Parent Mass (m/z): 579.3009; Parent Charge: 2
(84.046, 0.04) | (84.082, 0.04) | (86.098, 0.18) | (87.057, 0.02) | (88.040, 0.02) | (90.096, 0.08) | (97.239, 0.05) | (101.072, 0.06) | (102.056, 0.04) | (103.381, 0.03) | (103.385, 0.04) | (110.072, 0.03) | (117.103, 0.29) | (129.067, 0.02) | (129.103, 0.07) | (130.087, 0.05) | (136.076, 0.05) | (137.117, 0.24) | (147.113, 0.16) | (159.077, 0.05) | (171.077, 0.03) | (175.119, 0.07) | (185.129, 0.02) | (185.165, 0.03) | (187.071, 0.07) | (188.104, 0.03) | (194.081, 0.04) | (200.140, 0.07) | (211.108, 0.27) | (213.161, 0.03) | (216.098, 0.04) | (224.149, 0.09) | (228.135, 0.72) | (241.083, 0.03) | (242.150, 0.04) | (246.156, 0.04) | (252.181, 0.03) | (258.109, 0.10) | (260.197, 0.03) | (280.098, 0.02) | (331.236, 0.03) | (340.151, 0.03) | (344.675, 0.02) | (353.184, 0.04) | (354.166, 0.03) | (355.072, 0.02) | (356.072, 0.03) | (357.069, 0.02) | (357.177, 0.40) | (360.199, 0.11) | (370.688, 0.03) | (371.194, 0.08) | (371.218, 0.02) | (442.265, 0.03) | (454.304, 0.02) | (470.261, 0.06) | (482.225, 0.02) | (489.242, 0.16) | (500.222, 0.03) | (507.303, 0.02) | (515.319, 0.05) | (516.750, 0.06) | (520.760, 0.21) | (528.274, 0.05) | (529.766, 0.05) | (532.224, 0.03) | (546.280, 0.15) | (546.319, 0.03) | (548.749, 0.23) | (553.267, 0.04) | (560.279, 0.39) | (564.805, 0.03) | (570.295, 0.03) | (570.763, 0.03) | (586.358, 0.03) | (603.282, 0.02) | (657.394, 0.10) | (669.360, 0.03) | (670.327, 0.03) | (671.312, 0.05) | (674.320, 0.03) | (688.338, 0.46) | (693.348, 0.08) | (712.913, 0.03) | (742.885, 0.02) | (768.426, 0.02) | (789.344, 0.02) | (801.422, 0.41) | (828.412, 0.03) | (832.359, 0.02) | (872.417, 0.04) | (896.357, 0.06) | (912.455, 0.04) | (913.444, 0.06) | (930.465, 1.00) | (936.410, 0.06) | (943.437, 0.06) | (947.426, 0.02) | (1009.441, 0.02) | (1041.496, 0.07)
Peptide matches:
- VQELQAENAR (0.99)
Modified residues: none; Elemental formula: C47H80N16O18; Mass error: +3.1 ppm; Share of listed intensity explained: 61%; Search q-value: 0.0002; Neutral mass: 1156.587 Da
Ion assignments: immonium E-H2O at 84.046, immonium L/I at 86.098, immonium N at 87.057, immonium Q at 101.072, immonium E at 102.056, y1 at 175.119, a2 at 200.140, b2-NH3 at 211.108, b2 at 228.135, internal LQ at 242.150, y2 at 246.156, internal QE at 258.109, b3-NH3 at 340.151, y6^2 at 344.675, internal QEL-H2O at 353.184, b3 at 357.177, y3 at 360.199, internal QEL at 371.194, a4 at 442.265, b4 at 470.261, y4 at 489.242, y9-H2O^2 at 520.760, y9^2 at 529.766, y5 at 560.279, p-H2O^2 at 570.295, b6 at 669.360, y6-H2O at 670.327, y6-NH3 at 671.312, y6 at 688.338, y7 at 801.422, y8-NH3 at 913.444, y8 at 930.465, y9-NH3 at 1041.496

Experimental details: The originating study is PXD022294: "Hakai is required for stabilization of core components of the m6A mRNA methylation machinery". Biological source: Drosophila melanogaster. Recorded for this sample: strain: S2R+; material: cells; silac mix: Hakai knockdown (heavy) vs lacZ control knockdown (light), forward. The peptides result from digestion with trypsin. How were the spectra acquired? On Q Exactive Plus, using HCD.